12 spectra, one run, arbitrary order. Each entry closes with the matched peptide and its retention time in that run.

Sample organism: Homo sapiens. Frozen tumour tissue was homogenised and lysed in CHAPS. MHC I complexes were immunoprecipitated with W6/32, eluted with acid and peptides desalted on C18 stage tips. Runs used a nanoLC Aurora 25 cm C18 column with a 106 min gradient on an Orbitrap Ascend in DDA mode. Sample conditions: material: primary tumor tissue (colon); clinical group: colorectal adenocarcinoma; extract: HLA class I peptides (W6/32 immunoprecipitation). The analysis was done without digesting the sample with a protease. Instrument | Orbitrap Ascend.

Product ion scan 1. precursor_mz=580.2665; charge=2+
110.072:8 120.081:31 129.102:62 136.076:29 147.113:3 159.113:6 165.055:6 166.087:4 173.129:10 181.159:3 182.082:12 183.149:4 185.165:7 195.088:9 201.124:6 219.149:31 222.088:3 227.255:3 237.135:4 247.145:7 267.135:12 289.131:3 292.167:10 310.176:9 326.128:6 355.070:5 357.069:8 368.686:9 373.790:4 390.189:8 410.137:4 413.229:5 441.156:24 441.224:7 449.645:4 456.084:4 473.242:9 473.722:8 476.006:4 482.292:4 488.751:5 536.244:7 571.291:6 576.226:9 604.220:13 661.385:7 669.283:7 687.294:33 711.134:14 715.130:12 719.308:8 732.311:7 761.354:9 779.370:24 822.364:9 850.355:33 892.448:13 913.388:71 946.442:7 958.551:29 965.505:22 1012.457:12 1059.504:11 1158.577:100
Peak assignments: 110.072 imm(H), 120.081 imm(F), 136.076 imm(Y), 182.082 y1, 219.149 a2, 247.145 b2, 292.167 y2-H2O, 310.176 y2, 326.128 internal GHM, 410.137 internal MDY, 413.229 a4, 441.156 internal GHMD, 441.224 b4, 473.242 y3, 669.283 b6-H2O, 687.294 b6, 719.308 y5, 822.364 a7, 850.355 b7, 913.388 y7, 1012.457 y8
Best hit: FVGHMDYKY - 0.99
Recorded at 54.1 min

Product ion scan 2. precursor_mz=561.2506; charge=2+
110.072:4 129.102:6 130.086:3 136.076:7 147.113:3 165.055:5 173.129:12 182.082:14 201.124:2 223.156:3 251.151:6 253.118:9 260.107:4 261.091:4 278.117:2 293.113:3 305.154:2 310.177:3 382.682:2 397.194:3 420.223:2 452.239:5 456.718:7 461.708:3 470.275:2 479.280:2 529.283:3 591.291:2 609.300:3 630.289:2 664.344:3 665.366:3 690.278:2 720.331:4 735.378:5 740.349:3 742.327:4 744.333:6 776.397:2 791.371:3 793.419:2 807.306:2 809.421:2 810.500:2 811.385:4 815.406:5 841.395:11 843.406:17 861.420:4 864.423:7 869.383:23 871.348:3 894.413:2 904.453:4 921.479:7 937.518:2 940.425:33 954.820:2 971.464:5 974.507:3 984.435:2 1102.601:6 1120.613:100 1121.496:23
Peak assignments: 110.072 imm(H), 136.076 imm(Y), 182.082 y1, 223.156 a2, 251.151 b2, 253.118 y2, 305.154 b5++, 461.708 b8-H2O++, 591.291 b5-H2O, 609.300 b5, 869.383 b7, 871.348 y7, 940.425 b8, 984.435 y8, 1121.496 p
Best hit: HLKDDMEAY - 0.99
Recorded at 40.0 min

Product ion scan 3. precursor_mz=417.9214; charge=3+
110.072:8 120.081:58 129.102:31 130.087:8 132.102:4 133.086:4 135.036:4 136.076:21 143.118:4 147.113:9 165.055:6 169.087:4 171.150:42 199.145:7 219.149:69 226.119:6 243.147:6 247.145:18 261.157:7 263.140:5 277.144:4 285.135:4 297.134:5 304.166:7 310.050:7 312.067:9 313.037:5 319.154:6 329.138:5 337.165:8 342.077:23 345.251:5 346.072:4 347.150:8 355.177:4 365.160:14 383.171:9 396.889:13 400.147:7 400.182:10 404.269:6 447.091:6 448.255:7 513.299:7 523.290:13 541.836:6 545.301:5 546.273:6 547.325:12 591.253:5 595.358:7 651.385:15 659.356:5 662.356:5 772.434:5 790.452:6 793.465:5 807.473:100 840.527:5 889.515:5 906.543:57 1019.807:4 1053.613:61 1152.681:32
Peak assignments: 120.081 imm(F), 129.102 y1-H2O, 130.087 y1-NH3, 136.076 imm(Y), 147.113 y1, 171.150 a2, 199.145 b2, 219.149 internal VF-CO, 243.147 y2-H2O, 247.145 internal VF, 261.157 y2, 263.140 internal YV, 304.166 internal FVG, 448.255 internal GVKY, 523.290 y4, 651.385 y5, 790.452 y7-NH3, 807.473 y7, 889.515 y8-NH3, 906.543 y8, 1053.613 y9, 1152.681 y10
Best hit: VVFVGVKYVNK - 0.99
Recorded at 62.5 min

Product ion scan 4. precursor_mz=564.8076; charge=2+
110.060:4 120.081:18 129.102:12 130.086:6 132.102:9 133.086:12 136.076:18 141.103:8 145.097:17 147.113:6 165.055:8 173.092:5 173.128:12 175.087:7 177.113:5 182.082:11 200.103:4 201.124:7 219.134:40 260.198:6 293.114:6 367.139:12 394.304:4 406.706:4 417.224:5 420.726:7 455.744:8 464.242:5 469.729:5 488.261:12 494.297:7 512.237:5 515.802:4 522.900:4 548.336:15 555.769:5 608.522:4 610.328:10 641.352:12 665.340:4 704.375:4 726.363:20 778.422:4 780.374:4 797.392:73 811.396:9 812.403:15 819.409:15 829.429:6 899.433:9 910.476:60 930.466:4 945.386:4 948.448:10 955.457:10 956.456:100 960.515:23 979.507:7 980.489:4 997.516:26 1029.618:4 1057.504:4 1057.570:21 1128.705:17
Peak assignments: 132.102 y1, 136.076 imm(Y), 141.103 a2, 201.124 y2-H2O, 219.134 y2, 417.224 internal PYR, 455.744 b8++, 488.261 b4, 641.352 y6, 665.340 b6-NH3, 780.374 b7-NH3, 797.392 b7, 910.476 b8, 960.515 y8, 979.507 b9-H2O, 980.489 b9-NH3, 997.516 b9, 1057.570 y9
Best hit: APYRPPDISL - 0.99
Recorded at 77.7 min

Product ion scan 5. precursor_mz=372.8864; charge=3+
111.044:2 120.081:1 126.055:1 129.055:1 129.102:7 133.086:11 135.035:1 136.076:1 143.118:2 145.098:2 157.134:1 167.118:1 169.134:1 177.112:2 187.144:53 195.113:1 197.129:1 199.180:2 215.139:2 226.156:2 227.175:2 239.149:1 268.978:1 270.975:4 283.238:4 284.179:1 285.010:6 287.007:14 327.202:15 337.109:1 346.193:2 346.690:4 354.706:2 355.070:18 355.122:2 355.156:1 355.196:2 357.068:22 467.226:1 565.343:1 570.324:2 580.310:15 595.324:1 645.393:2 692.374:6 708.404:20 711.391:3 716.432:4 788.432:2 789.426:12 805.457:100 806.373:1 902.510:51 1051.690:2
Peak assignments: 136.076 imm(Y), 167.118 internal PP-CO, 187.144 a2, 195.113 internal PP, 197.129 b2-H2O, 215.139 b2, 226.156 internal PK, 346.193 y5-NH3++, 354.706 y5++, 580.310 y4, 708.404 y5, 788.432 y6-NH3, 805.457 y6, 902.510 y7
Best hit: TIPPKYREL - 0.98
Recorded at 47.5 min

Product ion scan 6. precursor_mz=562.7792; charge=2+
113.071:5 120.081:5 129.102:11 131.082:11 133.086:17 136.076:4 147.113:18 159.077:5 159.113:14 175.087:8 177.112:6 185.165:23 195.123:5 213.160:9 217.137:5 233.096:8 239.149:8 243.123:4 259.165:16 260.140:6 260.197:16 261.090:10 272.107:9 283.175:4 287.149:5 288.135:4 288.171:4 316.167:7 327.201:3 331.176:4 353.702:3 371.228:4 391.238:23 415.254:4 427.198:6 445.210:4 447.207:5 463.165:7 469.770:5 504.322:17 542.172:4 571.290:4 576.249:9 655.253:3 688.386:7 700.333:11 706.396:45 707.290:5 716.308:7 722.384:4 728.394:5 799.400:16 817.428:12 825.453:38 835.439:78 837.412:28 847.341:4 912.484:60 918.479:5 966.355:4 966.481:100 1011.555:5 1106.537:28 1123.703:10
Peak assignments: 129.102 y1-H2O, 131.082 a2, 147.113 y1, 159.077 b2, 233.096 internal TM, 260.197 y2, 261.090 internal ME, 272.107 b3-H2O, 288.171 internal W[Oxidation]I-CO, 316.167 internal W[Oxidation]I, 353.702 y5++, 391.238 y3, 427.198 internal EW[Oxidation]I-H2O, 445.210 internal EW[Oxidation]I, 447.207 internal W[Oxidation]IM, 463.165 internal MEW[Oxidation], 504.322 y4, 576.249 internal MEW[Oxidation]I, 706.396 y5, 716.308 b6-H2O, 817.428 y6-H2O, 835.439 y6, 847.341 b7-H2O, 966.481 y7
Best hit: GTMEW[Oxidation]IMIK - 0.99
Likely also present: IVLVENFYK, charge 2, m/z 562.82; its peaks: 213.160 b2, 571.290 y4, 700.333 y5, 799.400 y6, 912.484 y7, 1011.555 y8
Recorded at 86.3 min

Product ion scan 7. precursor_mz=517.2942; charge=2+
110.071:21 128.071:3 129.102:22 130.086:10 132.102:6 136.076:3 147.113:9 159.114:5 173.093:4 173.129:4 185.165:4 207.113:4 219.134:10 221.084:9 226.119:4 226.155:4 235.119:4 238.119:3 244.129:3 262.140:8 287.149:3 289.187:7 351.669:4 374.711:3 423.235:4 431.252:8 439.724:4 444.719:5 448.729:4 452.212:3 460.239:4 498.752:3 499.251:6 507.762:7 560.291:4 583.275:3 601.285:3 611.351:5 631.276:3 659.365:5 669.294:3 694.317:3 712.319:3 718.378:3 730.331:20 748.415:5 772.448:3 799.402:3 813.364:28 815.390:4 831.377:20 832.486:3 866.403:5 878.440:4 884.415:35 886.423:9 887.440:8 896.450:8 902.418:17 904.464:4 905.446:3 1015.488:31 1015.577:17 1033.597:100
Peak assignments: 110.071 imm(H), 129.102 y1-H2O, 130.086 y1-NH3, 147.113 y1, 173.093 b2, 244.129 y2-H2O, 262.140 y2, 374.711 y6++, 423.235 b4, 431.252 y7++, 560.291 b5, 611.351 y5, 659.365 b6, 748.415 y6, 772.448 b7
Best hit: ATLHHVIDK - 0.99
Recorded at 19.0 min

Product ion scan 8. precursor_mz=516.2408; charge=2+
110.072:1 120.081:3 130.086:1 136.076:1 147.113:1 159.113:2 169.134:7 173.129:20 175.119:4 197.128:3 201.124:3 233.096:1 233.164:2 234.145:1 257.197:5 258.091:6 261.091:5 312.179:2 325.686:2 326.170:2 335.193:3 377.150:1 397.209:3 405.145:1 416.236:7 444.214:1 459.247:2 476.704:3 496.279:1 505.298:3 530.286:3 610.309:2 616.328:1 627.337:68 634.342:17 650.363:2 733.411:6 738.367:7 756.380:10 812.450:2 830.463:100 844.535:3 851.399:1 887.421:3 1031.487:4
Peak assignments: 110.072 imm(H), 120.081 imm(F), 175.119 y1, 258.091 b3-H2O, 312.179 y2, 377.150 a4, 405.145 b4, 444.214 y7++, 459.247 y3, 530.286 y4, 610.309 y5-NH3, 627.337 y5, 738.367 y6-H2O, 756.380 y6, 887.421 y7
Best hit: GSMEPAFHR - 0.99
Recorded at 36.5 min

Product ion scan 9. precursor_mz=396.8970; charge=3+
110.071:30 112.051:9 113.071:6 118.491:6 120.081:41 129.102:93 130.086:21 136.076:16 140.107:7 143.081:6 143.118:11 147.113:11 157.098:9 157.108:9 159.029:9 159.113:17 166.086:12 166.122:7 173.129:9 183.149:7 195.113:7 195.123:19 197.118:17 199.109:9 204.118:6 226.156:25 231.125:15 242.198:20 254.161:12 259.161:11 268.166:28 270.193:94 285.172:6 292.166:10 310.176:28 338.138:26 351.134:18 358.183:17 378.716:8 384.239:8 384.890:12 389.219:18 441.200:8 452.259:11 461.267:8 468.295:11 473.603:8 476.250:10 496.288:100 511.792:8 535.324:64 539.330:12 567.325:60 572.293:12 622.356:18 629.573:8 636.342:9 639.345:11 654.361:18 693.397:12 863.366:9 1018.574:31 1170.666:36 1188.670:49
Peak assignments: 129.102 y1-H2O, 130.086 y1-NH3, 136.076 imm(Y), 147.113 y1, 242.198 a2, 268.166 y4++, 270.193 b2, 292.166 y2-H2O, 310.176 y2, 389.219 internal PKY, 468.295 a4, 476.250 internal SPKY, 496.288 b4, 535.324 y4, 539.330 a5, 567.325 b5, 622.356 y5, 636.342 b6-H2O, 654.361 b6, 693.397 y6, 1188.670 p
Best hit: RIPEASPKYK - 0.99
Recorded at 23.7 min

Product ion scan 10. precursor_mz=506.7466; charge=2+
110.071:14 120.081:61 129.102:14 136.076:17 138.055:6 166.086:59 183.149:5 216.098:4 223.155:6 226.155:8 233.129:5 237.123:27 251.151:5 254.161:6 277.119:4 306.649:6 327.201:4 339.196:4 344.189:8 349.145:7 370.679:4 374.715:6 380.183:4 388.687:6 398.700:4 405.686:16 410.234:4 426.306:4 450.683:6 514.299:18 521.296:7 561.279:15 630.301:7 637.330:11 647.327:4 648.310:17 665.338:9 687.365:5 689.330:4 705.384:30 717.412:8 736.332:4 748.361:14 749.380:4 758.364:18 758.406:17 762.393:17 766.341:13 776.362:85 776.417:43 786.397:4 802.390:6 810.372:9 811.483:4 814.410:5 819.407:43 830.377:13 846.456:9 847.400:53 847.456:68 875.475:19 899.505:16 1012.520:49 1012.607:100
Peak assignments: 120.081 imm(F), 136.076 imm(Y), 166.086 y1, 237.123 y2, 254.161 b2, 388.687 b7++, 561.279 b5, 630.301 b6-H2O, 648.310 b6, 758.364 b7-H2O, 776.362 b7, 819.407 a8, 830.377 b8-NH3, 847.400 b8
Best hit: RPYGSSQAF - 0.99
Recorded at 38.9 min

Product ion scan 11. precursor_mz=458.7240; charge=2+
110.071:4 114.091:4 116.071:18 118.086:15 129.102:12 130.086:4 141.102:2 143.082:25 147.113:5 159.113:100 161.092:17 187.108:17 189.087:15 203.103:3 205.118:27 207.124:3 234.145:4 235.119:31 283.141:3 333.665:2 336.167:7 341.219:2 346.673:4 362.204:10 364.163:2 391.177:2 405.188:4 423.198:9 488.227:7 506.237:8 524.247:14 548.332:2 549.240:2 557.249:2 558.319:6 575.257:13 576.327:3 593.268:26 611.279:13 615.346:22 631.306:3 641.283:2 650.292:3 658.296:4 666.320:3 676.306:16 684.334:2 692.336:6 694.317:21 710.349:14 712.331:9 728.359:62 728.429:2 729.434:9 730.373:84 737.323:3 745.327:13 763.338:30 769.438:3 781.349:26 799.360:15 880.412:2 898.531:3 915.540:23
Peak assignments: 110.071 imm(H), 118.086 y1, 161.092 a2, 187.108 y2-H2O, 189.087 b2, 205.118 y2, 336.167 internal TPH, 391.177 b8-H2O++, 405.188 b4-H2O, 423.198 b4, 506.237 b5-H2O, 524.247 b5, 593.268 b6-H2O, 611.279 b6, 631.306 y6, 684.334 a7, 694.317 b7-H2O, 710.349 y7-H2O, 712.331 b7, 728.359 y7, 781.349 b8-H2O, 799.360 b8
Best hit: STPHTSTSV - 0.99
Recorded at 16.9 min

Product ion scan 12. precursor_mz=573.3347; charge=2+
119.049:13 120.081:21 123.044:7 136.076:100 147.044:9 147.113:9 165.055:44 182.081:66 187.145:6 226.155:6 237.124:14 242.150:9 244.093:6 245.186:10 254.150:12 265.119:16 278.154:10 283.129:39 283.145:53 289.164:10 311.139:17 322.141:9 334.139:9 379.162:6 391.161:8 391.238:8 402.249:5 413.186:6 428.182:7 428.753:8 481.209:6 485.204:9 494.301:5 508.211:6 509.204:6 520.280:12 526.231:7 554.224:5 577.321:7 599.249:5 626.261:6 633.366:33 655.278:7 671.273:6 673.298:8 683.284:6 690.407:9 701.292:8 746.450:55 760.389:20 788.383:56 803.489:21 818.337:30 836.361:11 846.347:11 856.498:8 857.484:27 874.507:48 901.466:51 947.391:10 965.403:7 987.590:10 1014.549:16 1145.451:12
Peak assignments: 147.113 y1, 254.150 b3-H2O, 278.154 y2, 391.238 y3, 428.753 y7-H2O++, 494.301 y8++, 520.280 y4, 633.366 y5, 746.450 y6, 856.498 y7-H2O, 857.484 y7-NH3, 874.507 y7, 987.590 y8
Best hit: GTIQLLEIMK - 0.99
Recorded at 103.2 min